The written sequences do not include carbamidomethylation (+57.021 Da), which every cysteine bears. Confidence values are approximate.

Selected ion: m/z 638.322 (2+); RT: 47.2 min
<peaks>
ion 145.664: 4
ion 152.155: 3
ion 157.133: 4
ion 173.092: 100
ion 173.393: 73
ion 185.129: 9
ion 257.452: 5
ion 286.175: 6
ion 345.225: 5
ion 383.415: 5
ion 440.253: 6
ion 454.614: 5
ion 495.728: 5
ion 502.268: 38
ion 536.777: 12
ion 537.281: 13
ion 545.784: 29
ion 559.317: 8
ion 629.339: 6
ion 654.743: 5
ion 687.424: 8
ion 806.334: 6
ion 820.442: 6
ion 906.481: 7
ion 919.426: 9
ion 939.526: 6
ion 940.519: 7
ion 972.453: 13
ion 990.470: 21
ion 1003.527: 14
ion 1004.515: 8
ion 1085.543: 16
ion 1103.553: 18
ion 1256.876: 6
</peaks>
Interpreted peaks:
173.092: y2
286.175: y3
806.334: b8
919.426: b9
990.470: b10
1103.553: b11
972.453: b10-H2O
1085.543: b11-H2O
Interpretation: YGWGSPTGIALPG
Chance of being right: 85%
Alternative assignments: something unlisted [15%]
Theoretical neutral mass: 1274.6295 Da
Protein match: Penicillin-binding protein PbpB (pbpB1, A0A0D8FXR8)
Location: 429-441
Measured neutral mass: 1274.629 Da
Termini: one end was not made by the enzyme
Residues whose order the peaks leave open: Y1-G8, P12-G13

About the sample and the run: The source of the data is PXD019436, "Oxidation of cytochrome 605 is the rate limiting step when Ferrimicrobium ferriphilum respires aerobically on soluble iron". Taxonomy: Ferrimicrobium acidiphilum DSM 19497. Proteolysis: trypsin. Precursors were fragmented using HCD; instrument: Orbitrap Fusion.